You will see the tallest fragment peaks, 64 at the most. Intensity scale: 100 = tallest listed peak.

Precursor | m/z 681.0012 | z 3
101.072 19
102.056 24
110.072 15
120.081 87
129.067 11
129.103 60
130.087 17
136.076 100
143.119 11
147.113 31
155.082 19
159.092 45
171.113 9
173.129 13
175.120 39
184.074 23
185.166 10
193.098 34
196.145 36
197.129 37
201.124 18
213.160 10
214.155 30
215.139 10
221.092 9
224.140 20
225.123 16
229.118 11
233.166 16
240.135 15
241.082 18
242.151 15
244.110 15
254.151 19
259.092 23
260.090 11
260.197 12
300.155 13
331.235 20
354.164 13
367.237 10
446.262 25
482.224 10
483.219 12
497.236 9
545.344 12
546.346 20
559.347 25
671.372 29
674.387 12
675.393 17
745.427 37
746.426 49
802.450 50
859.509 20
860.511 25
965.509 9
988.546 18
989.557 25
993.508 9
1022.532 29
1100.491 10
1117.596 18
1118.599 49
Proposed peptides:
#1 QKEQFSDGVGYGWIDALK - 0.90
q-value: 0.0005 | Species: Neurospora crassa | Observed mass: 2039.982 Da
Explained peaks:
y1+ 147.113
y2+ 260.197
y3+ 331.235
y4+ 446.262
y5+ 559.347
y6+ 745.427
y7+ 802.450
y8+ 965.509
y9+ 1022.532
y1-H2O+ 129.103
y1-NH3+ 130.087
b2-NH3+ 240.135
b2-H2O++ 120.081
b4-NH3+ 497.236
a1+ 101.072
internal-SDG 260.090
internal-IDA 300.155
imm(E) 102.056
imm(Y) 136.076
imm(W) 159.092

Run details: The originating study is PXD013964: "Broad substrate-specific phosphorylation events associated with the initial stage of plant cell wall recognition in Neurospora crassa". Source organism: Neurospora crassa. Sample details: strain: FGSC 2489; genotype: wild type; medium: Vogel's salts, pre-grown on 2% sucrose; treatment: D-xylose; dose: 2 mM; time: 2 minute. Peptides were generated by digestion with trypsin. Measured on Q Exactive.